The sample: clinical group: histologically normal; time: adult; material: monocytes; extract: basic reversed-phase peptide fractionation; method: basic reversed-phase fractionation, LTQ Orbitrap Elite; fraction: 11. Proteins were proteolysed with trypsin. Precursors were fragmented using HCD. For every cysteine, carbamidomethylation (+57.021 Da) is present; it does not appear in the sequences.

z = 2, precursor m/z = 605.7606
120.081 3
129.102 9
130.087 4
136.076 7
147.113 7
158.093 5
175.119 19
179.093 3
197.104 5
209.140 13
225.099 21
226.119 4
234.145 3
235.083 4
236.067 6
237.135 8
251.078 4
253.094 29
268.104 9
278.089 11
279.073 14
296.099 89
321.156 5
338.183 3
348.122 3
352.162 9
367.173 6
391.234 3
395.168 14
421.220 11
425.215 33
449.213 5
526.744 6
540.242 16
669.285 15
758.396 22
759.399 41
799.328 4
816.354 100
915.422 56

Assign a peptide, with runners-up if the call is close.
#1 [+43.0058]-DHVFEDSYR (prob. 0.99)

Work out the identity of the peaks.
  120.081 immonium F
  136.076 immonium Y
  158.093 y1-NH3
  175.119 y1
  209.140 int HV-CO
  237.135 int HV
  268.104 a2
  278.089 b2-H2O
  296.099 b2
  321.156 y2-NH3
  338.183 y2
  367.173 a3
  395.168 b3
  425.215 y3
  449.213 y7-H2O(2+)
  526.744 y8(2+)
  540.242 y4
  669.285 y5
  799.328 y6-NH3
  816.354 y6
  915.422 y7